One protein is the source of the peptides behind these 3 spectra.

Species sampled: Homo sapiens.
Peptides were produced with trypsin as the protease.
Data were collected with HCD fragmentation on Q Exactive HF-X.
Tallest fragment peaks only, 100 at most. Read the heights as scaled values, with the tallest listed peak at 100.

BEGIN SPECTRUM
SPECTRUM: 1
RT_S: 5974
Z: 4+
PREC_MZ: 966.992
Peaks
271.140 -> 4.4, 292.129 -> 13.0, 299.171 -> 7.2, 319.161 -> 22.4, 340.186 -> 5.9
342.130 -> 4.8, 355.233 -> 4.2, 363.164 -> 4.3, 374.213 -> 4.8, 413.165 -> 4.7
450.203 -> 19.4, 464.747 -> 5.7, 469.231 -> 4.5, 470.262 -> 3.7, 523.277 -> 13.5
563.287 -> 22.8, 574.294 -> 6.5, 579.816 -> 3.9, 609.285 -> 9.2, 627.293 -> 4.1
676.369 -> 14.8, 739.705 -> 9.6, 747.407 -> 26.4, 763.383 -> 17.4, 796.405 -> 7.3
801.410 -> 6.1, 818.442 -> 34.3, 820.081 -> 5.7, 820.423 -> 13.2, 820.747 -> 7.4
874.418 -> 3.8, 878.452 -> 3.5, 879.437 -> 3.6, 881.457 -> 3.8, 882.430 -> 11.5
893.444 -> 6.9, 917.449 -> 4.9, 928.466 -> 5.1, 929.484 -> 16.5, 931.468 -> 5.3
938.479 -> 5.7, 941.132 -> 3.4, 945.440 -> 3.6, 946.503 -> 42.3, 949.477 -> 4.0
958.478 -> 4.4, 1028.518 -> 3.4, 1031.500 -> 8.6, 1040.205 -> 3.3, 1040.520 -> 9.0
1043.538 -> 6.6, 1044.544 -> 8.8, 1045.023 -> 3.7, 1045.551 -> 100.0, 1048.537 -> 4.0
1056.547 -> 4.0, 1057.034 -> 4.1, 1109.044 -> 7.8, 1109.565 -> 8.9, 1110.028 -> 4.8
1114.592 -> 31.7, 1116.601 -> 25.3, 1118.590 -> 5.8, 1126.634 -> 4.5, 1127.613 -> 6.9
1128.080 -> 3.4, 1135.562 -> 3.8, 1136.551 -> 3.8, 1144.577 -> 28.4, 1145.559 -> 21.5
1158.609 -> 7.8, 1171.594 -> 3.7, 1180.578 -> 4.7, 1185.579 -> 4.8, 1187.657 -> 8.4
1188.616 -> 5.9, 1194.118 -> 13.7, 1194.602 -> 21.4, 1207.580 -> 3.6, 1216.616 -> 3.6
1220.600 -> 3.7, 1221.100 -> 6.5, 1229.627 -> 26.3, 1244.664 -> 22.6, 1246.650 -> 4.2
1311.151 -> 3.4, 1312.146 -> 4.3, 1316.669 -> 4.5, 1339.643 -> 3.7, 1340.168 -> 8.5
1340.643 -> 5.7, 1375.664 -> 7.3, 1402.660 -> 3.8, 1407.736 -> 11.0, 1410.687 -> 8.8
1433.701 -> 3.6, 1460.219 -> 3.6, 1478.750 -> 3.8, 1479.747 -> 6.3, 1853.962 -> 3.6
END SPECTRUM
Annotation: int. QAA at 271.140, int. AYG at 292.129, int. AVQ at 299.171, y3 at 319.161, int. PDE at 342.130, b3 at 355.233, int. AYGA at 363.164, y7++ at 374.213, int. PDEA at 413.165, y4 at 450.203, y9-H2O++ at 464.747, b4 at 470.262, y5 at 563.287, y6 at 676.369, b19+++ at 739.705, y7 at 747.407, b20+++ at 763.383, b21+++ at 796.405, y8-NH3 at 801.410, y8 at 818.442, b22+++ at 820.081, b22+++ M+1 at 820.423, b7 at 878.452, b15++ at 881.457, b24+++ at 893.444, b8-H2O at 917.449, y9-NH3 at 929.484, b16++ at 938.479, y9 at 946.503, b29+++ at 1040.205, b18++ at 1044.544, y10 at 1045.551, b19++ at 1109.044, y11 at 1116.601, b20-H2O++ at 1135.562, b20++ at 1144.577, b21-NH3++ at 1185.579, y12 at 1187.657, b21++ at 1194.118, y24++ at 1216.616, b22-H2O++ at 1220.600, b22-NH3++ at 1221.100, b22++ at 1229.627, y13 at 1244.664, b23++ at 1311.151, b24++ at 1339.643, y14 at 1407.736, b26++ at 1410.687, b12 at 1433.701, b27++ at 1460.219, y15 at 1478.750, y15 M+1 at 1479.747
Peptide: LLQDFFNGRDLNKSINPDEAVAYGAAVQAAILMGDK (99%)

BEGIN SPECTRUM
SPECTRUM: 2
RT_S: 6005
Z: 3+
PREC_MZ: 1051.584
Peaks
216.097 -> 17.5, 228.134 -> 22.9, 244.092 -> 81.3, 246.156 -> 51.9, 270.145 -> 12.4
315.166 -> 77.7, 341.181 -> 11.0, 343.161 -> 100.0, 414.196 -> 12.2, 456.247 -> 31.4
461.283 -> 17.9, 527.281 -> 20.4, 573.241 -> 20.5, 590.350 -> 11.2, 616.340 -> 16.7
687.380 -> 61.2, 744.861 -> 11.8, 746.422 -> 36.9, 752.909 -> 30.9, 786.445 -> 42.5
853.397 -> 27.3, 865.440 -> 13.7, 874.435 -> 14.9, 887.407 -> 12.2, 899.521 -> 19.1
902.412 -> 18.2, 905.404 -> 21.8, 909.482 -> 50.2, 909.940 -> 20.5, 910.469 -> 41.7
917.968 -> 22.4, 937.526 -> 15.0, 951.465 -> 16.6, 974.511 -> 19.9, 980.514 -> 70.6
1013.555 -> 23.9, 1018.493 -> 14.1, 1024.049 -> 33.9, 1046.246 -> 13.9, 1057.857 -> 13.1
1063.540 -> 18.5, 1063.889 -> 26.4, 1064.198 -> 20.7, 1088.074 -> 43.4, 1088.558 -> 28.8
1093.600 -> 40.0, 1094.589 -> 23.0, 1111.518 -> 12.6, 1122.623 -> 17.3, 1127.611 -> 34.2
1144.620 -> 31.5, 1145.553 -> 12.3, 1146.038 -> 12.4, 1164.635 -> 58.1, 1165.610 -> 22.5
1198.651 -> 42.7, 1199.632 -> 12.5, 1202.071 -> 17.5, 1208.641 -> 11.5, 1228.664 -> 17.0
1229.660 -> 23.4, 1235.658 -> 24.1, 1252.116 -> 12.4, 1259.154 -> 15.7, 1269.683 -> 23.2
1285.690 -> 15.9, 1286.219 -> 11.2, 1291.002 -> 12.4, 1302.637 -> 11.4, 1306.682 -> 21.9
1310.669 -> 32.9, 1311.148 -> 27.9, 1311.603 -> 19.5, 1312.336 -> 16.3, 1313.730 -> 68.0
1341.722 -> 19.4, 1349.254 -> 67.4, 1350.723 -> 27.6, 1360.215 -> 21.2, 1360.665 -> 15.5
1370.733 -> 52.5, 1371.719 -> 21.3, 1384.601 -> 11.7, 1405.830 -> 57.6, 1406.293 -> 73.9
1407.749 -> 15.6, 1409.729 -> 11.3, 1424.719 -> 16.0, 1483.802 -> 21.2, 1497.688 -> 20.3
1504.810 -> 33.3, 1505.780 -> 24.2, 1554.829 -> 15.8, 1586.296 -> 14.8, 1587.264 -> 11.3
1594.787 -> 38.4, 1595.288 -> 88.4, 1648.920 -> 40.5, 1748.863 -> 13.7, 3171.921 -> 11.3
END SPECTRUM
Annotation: a3 at 216.097, int. AGV at 228.134, b3 at 244.092, int. PTA at 270.145, a4 at 315.166, int. PTAA at 341.181, b4 at 343.161, b5 at 456.247, y4 at 461.283, b6 at 527.281, b12++ at 590.350, y7 at 746.422, y15++ at 752.909, y17-H2O++ at 865.440, y17++ at 874.435, y8 at 909.482, y9 at 980.514, y10 at 1093.600, b23++ at 1122.623, y11 at 1164.635, y23++ at 1228.664, y12 at 1235.658, y25++ at 1313.730, y26++ at 1349.254, b14 at 1405.830, y14 at 1407.749, y15 at 1504.810, b16 at 1648.920
Peptide: DAGVIAGLNVLRIINEPTAAAIAYGLDRTGK (99%)

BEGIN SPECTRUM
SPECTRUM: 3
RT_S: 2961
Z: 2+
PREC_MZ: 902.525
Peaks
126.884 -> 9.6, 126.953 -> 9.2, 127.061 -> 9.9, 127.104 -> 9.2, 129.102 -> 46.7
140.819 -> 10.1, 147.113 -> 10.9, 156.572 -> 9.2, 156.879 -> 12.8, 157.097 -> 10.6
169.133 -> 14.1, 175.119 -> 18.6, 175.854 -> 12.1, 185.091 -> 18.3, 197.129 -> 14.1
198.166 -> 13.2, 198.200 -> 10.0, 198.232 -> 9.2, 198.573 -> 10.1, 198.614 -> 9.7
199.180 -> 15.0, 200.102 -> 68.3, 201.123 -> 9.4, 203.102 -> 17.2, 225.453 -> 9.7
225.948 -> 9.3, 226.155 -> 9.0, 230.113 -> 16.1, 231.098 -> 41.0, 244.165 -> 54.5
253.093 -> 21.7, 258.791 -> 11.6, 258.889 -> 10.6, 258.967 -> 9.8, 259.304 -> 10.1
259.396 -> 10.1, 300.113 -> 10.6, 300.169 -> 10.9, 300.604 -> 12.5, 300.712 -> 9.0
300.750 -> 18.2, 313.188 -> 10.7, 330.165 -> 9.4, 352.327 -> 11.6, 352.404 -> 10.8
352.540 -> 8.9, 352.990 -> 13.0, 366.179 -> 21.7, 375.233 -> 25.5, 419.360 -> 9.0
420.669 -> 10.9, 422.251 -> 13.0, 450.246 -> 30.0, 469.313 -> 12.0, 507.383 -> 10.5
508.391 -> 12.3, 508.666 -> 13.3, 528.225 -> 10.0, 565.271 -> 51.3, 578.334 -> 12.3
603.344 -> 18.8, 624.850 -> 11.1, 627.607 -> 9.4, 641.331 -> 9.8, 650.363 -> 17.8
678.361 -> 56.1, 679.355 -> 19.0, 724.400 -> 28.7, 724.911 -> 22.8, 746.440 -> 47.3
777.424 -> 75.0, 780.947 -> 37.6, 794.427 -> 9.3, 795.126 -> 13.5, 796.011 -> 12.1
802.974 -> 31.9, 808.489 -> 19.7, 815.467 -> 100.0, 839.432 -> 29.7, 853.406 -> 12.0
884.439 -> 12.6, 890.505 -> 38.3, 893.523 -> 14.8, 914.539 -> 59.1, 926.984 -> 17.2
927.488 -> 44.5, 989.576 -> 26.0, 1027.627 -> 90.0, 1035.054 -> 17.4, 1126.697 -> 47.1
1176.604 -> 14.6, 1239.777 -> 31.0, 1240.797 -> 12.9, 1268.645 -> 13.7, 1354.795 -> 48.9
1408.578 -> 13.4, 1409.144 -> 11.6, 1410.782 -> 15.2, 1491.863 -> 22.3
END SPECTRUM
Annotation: y1-H2O at 129.102, y1 at 147.113, int. VG at 157.097, b2 at 200.102, y2-H2O at 226.155, y2 at 244.165, int. HD at 253.093, b3 at 313.188, int. IHD at 366.179, a4 at 422.251, b4 at 450.246, b5 at 565.271, a6 at 650.363, b6 at 678.361, b14++ at 724.400, y14++ at 746.440, b7 at 777.424, b15++ at 780.947, y15++ at 802.974, y8 at 815.467, b8 at 890.505, parent-H2O++ at 893.523, y9 at 914.539, b9 at 989.576, y10 at 1027.627, y11 at 1126.697, y12 at 1239.777, y13 at 1354.795, y14 at 1491.863
Peptide: AQIHDLVLVGGSTRIPK (99%)

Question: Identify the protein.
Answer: Heat shock 70 kDa protein 1A (HSPA1A, P0DMV8).

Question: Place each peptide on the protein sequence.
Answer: DAGVIAGLNVLRIINEPTAAAIAYGLDRTGK (160-190), AQIHDLVLVGGSTRIPK (329-345), LLQDFFNGRDLNKSINPDEAVAYGAAVQAAILMGDK (349-384).

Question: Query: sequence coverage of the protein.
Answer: 13% of the sequence (84 out of 641 residues).